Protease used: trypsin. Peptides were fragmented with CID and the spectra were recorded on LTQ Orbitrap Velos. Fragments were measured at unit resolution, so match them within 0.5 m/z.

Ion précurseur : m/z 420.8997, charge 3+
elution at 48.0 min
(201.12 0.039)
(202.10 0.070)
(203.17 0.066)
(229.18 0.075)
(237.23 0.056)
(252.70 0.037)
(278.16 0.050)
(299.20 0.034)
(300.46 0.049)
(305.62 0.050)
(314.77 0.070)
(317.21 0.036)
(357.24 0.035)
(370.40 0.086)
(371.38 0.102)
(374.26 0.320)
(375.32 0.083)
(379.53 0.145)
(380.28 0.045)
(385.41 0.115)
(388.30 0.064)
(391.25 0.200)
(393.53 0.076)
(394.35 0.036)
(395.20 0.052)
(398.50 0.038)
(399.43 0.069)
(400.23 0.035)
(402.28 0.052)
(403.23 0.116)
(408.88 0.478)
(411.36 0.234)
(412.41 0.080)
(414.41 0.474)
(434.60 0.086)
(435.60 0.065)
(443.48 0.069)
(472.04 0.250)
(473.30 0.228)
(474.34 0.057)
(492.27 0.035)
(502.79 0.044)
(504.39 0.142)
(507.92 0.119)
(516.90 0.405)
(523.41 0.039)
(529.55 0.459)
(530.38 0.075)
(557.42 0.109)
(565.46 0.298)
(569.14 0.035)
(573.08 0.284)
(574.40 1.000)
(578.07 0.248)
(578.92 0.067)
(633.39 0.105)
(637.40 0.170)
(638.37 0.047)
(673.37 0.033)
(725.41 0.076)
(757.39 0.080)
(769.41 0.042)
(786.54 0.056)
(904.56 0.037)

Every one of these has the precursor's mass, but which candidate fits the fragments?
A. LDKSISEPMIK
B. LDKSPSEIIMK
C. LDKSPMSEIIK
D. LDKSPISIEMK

Answer: B

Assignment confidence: 0.99
Identified fragments:
- 278.16: y2
- 391.25: y3
- 504.39: y4
- 633.39: y5
- 317.21: y5(2+)
- 408.88: y7(2+)
- 904.56: y8
- 516.90: y9(2+)
- 574.40: y10(2+)
- 229.18: b2
- 357.24: b3
- 314.77: b6(2+)
- 757.39: b7
- 379.53: b7(2+)
- 492.27: b9(2+)
- 374.26: y3-NH3
- 507.92: y9-H2O(2+)
- 565.46: y10-H2O(2+)
- 370.40: b7-H2O(2+)
- 201.12: a2
- 375.32: y3-NH3 M+1